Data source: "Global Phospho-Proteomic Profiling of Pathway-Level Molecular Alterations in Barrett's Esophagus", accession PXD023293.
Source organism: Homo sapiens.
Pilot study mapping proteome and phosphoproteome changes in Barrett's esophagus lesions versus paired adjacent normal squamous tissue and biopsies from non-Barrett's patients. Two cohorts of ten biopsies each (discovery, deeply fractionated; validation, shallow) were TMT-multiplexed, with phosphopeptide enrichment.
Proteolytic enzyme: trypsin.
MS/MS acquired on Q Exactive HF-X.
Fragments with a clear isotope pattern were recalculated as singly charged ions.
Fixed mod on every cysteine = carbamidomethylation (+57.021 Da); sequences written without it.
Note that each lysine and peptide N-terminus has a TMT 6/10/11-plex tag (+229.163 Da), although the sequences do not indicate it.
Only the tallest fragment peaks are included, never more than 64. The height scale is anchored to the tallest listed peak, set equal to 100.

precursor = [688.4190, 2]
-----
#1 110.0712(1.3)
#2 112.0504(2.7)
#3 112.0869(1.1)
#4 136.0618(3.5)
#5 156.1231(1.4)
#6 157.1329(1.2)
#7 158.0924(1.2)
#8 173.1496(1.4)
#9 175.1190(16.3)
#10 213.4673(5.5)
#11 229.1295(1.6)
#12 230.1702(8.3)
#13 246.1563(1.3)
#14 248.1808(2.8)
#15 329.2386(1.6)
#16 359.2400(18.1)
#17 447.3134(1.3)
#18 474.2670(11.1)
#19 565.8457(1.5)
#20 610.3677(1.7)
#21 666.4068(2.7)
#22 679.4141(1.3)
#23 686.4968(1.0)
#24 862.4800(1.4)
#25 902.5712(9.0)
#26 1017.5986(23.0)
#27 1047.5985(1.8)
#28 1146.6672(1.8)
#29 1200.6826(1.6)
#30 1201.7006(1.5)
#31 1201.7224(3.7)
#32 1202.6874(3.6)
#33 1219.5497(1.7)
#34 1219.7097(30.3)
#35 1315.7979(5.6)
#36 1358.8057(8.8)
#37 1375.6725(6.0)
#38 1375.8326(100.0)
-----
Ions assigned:
y1	175.1190
y2	246.1563
y3	359.2400
y4	474.2670
y7	1047.5985
b1	329.2386
b2	686.4968
b4	902.5712
b5	1017.5986
b6(2+)	565.8457
b7	1201.7224
y1-NH3	158.0924
y2-NH3	229.1295
precursor-H2O(2+)	679.4141
precursor	1375.8326
imm R-NH3	112.0869
tag ion	230.1702
Candidate: VKTDDIAR
ID confidence: 99%
Mods: only the fixed ones; Cleavages seen: 6 of 7; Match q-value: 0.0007; Organism: Homo sapiens; Measured neutral mass: 1374.823 Da; Order taken from the database: T3-D4